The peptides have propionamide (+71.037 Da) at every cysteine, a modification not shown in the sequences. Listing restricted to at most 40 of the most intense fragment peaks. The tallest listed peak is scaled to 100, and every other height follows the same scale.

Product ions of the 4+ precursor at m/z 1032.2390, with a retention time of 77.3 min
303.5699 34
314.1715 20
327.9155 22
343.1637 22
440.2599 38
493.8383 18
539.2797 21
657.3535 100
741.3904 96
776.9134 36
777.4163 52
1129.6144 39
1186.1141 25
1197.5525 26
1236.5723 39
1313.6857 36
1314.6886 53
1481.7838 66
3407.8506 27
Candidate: ALEPQPQGFDNQAFLNDSDDANWAPAPSPSPSHALPAPR
Confidence: low, 60%
Precursor neutral mass: 4124.927 Da
Peak annotations: 657.3535 = y13 2+, 741.3904 = y15 2+, 1481.7838 = y15, 1314.6886 = y13 isotope, 777.4163 = y16 2+ isotope, 1129.6144 = y11, 440.2599 = y4, 1313.6857 = y13, 776.9134 = y16 2+, 1197.5525 = b11, 539.2797 = b5, 314.1715 = b3

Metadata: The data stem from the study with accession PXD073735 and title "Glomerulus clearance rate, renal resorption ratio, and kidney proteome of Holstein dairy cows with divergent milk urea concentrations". organism=Bos taurus. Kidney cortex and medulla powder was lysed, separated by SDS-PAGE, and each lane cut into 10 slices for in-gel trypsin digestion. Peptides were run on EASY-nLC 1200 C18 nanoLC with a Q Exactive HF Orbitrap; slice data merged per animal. Sample details: strain: German Holstein; material: kidney cortex and medulla; medium: total mixed ration, 15% crude protein. The peptides result from digestion with trypsin. Acquisition was done on Q Exactive HF.